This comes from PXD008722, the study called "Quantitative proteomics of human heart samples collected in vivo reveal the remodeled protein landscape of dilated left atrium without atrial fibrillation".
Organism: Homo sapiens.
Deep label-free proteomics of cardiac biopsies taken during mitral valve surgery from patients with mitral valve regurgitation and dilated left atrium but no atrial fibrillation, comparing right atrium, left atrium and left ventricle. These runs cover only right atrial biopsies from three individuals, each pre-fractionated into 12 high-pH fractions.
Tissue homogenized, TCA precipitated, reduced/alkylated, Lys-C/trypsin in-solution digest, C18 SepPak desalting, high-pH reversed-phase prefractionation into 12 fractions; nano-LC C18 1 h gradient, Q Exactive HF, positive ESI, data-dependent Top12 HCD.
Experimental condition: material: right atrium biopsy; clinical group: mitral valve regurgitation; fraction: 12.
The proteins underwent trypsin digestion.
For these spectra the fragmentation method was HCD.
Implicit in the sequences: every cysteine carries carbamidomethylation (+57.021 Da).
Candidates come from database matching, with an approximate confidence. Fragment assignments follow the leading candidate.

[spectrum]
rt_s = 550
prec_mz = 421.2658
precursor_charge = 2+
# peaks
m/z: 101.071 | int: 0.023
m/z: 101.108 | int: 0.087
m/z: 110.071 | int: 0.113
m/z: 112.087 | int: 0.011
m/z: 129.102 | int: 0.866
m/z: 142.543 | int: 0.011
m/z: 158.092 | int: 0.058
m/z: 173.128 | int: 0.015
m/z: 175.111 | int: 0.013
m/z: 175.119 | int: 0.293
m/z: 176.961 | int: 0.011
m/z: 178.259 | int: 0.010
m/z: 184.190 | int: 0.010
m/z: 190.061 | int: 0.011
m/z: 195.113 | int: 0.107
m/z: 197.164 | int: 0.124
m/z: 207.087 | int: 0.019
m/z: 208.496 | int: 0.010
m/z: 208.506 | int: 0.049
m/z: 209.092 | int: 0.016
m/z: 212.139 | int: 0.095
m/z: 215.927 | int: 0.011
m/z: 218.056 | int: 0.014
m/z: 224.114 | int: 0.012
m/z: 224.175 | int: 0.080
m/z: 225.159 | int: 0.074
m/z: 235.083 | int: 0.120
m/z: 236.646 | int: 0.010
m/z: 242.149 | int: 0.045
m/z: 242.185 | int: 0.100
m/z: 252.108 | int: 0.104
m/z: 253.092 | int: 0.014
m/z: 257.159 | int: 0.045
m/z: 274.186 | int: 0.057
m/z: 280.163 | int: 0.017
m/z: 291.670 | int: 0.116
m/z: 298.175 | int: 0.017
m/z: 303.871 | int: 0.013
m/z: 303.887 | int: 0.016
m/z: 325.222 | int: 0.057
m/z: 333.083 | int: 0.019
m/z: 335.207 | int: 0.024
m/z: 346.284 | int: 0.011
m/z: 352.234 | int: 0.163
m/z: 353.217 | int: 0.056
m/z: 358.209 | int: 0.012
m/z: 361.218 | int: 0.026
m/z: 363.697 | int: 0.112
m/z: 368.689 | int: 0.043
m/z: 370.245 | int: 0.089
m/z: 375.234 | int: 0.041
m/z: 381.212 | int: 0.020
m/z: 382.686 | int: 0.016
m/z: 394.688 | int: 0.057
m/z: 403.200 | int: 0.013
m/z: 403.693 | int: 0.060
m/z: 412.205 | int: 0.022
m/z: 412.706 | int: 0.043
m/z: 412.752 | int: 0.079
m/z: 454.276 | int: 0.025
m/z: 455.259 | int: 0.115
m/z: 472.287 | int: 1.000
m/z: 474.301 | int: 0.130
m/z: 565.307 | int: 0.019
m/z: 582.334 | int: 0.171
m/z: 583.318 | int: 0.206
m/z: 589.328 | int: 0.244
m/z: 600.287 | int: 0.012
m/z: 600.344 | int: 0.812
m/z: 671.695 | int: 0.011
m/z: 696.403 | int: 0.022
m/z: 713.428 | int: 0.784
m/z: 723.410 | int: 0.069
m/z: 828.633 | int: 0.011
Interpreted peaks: y1 +R 175.119, y2 +V 274.186, y3 +T 375.234, y4 +P 472.287, y4^2 236.646, y5 +Q 600.344, y6 +L 713.428, b2 +KL 242.185, b3 +Q 370.245, y1-NH3 158.092, y2-NH3 257.159, y3-NH3 358.209, y4-H2O 454.276, y4-NH3 455.259, y5-H2O 582.334, y5-NH3 583.318, y5-H2O^2 291.670, y6-NH3 696.403, b2-H2O 224.175, b2-NH3 225.159, b3-H2O 352.234, b3-NH3 353.217, a1 101.108, parent-NH3^2 412.752, internal LQ 242.149, internal PTV-H2O 280.163, internal PTV 298.175, imm. Q 101.071, imm. R-NH3 112.087
Putative IDs:
* KLQPTVR	99%
PTMs: none
Theoretical neutral mass: 840.5181 Da
Matched intensity: 62%
Cleavages seen: 6 of 6
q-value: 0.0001
Order taken from the database: none